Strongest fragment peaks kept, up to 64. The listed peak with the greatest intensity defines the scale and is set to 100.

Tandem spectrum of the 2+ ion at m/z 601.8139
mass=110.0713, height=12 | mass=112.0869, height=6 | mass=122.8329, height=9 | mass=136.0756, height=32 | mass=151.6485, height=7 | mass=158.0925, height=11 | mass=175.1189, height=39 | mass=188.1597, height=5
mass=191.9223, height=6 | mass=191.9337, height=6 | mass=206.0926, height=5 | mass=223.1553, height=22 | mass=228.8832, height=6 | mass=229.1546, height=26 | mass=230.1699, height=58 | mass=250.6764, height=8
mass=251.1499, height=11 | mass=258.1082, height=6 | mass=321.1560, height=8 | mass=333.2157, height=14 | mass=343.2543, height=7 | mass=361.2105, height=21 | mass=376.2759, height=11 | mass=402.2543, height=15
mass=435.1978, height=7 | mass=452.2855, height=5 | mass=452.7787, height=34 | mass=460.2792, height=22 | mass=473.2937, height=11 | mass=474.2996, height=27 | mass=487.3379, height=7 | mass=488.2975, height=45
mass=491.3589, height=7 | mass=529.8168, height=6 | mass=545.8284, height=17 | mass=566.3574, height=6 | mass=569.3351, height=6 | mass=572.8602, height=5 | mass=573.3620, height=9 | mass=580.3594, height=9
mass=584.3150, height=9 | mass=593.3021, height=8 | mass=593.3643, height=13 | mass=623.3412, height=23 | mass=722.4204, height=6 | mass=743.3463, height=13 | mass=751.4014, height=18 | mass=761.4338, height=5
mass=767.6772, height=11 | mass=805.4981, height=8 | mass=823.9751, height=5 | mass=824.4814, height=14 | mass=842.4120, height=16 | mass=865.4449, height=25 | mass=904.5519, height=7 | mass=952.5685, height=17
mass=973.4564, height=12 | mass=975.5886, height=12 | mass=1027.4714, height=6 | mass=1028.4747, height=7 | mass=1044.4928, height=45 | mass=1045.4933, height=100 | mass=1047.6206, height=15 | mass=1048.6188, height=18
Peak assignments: imm(R-NH3) at 112.09, imm(Y) at 136.08, y1-NH3 at 158.09, y1 at 175.12, cleaved tag at 230.17, y2-NH3 at 321.16, a1 at 333.22, b1 at 361.21, y3-NH3 at 435.20, b2 at 460.28, precursor-NH3²⁺ at 593.30, b3 at 623.34, y5 at 743.35, b4 at 751.40, y6 at 842.41, b5 at 865.44
Candidate sequences:
1) (+229.16)-MVYQNYR (prob. 0.99)
Elemental formula: C51[13C]4H84N13[15N]O14S
Monoisotopic mass: 1201.6117 Da
Precursor mass error: +1.3 ppm
Share of listed intensity explained: 33%
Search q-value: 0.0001
Observed mass: 1201.613 Da
Residues whose order the peaks leave open: none

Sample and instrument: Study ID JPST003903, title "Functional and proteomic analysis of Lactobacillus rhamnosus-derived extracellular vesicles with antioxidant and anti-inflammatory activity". The sample analysed here came from Lacticaseibacillus rhamnosus. The study compares the proteomes of naturally secreted extracellular vesicles (EVs) and artificially generated cell-derived vesicles (CDVs) from a water kefir isolate of Lactobacillus rhamnosus. The vesicle types were also compared in antioxidant and anti-inflammatory cell assays. Six samples were TMT 6-plex labelled and pooled into one LC-MS/MS run. Experimental condition: strain: BS-Pro-8 (KCTC 15876BP); material: bacterial vesicles (extracellular vesicles and cell-derived vesicles, pooled); method: TMT 6-plex, nano-LC C18, Orbitrap Exploris 480; tmt channels: extracellular vesicles and cell-derived vesicles. Digestion was done with trypsin. MS2 fragmentation method: HCD.